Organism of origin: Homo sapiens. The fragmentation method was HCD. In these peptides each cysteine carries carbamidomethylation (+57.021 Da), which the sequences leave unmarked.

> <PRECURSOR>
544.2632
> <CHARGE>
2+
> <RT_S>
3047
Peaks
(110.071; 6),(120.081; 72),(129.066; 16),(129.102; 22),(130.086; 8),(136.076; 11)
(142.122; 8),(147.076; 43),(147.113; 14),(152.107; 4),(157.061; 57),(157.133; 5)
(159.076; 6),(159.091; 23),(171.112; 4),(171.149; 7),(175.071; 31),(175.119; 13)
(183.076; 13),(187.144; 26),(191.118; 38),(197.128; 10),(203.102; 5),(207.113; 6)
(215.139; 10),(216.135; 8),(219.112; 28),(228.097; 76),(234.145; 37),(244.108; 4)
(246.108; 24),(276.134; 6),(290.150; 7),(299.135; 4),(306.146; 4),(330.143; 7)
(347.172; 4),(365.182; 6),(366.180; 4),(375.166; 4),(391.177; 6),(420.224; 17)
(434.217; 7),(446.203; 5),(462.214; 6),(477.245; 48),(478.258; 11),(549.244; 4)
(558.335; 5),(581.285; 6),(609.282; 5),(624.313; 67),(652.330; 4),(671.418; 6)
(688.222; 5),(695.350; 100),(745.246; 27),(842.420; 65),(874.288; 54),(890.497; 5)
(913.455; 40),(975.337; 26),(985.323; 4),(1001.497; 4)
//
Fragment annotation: y1 147.113, y2 234.145, y3 420.224, y4 477.245, y5 624.313, y6 695.350, y7 842.420, y8 913.455, b2 175.071, b3 246.108, y1-H2O 129.102, y1-NH3 130.086, y2-H2O 216.135, b2-H2O 157.061, b3-H2O 228.097, b4-H2O 375.166, b5-H2O 446.203, a2 147.076, int. SA 159.076, int. AF-CO 191.118, int. AF 219.112, int. GW 244.108, int. AFG 276.134, int. AFA 290.150, int. SAF 306.146, int. FAF 366.180, int. FGW 391.177, int. AFGW 462.214, imm F 120.081, imm W 159.091
Call: SSAFAFGWSK
Estimated probability: 0.99
PTMs: none; Chemical formula: C52H70N12O14; Matched intensity: 72%; Backbone bonds with an ion: 8 of 9; Source protein: Dynein axonemal intermediate chain 7 (DNAI7, Q6TDU7); Protein's organism: Homo sapiens; Neutral mass: 1086.512 Da; Stretches of unproven order: none